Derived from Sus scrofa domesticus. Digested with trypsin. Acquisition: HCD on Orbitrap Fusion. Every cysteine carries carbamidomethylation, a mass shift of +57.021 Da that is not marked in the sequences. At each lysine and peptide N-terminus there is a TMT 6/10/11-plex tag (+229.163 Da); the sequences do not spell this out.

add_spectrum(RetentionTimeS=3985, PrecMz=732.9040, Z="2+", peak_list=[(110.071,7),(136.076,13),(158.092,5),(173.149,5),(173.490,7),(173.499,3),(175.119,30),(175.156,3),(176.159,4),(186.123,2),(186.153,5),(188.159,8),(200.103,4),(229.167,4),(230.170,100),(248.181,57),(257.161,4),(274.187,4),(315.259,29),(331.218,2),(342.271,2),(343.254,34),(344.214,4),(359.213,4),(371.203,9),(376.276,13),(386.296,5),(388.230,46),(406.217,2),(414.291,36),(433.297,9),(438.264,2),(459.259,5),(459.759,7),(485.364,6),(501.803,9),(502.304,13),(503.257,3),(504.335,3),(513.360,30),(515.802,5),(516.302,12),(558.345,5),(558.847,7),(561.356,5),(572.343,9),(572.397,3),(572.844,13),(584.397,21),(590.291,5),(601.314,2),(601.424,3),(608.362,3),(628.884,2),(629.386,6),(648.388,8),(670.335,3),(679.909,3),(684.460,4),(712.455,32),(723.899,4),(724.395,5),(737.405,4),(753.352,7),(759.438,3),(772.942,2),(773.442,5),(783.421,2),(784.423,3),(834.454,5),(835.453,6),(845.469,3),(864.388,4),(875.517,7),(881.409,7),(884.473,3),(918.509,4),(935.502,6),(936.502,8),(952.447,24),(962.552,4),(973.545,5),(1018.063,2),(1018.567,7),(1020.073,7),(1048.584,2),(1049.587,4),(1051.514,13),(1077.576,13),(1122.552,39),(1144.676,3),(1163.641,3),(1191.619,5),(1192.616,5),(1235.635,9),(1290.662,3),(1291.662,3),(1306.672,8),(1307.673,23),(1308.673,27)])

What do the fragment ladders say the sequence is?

Converting the precursor at m/z 732.9040 (2+) to neutral mass gives 1463.793 Da.

y ions: C-terminus first, starting mass water plus a proton (19.018):
y1 175.119: +156.101 = R
y2 274.187: +99.068 = V
y3 388.230: +114.043 = N
y4 503.257: +115.027 = D
y5 590.291: +87.034 = S
y6 753.352: +163.061 = Y
y7 881.409: +128.057 = Q
y8 952.447: +71.038 = A
y9 1051.514: +99.067 = V
y10 1122.552: +71.038 = A
How far from the last y ion to MH+? 342.25 = L/I with the terminal +229.16

b series, N-terminal end first, starting from the mass of a proton (1.007):
b1 343.254: +342.247 = L/I with the terminal +229.16
b2 414.291: +71.037 = A
b3 513.360: +99.069 = V
b4 584.397: +71.037 = A
b5 712.455: +128.058 = Q
b6 875.517: +163.062 = Y
b7 962.552: +87.035 = S
b8 1077.576: +115.024 = D
b9 1191.619: +114.043 = N
Step from the final b ion to the whole peptide (MH+ - H2O): 255.17 = possibly R + V (order not shown)

The assignment is IAVAQYSDNVR, and calculation gives its mass as 1463.794 Da. The masses do not tell L from I, so that choice is not read from the ladders.

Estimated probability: 99%
Identified fragments:
mz,ion
136.076,Imm-Y
158.092,y1-NH3
175.119,y1
200.103,internal-AQ
230.170,whole tag
257.161,y2-NH3
274.187,y2
315.259,a1
343.254,b1
371.203,y3-NH3
386.296,a2
388.230,y3
414.291,b2
485.364,a3
503.257,y4
513.360,b3
584.397,b4
590.291,y5
684.460,a5
712.455,b5
723.899,precursor-H2O++
724.395,precursor-NH3++
753.352,y6
864.388,y7-NH3
875.517,b6
881.409,y7
952.447,y8
962.552,b7
1049.587,a8
1051.514,y9
1077.576,b8
1122.552,y10
1191.619,b9
1192.616,b9 13C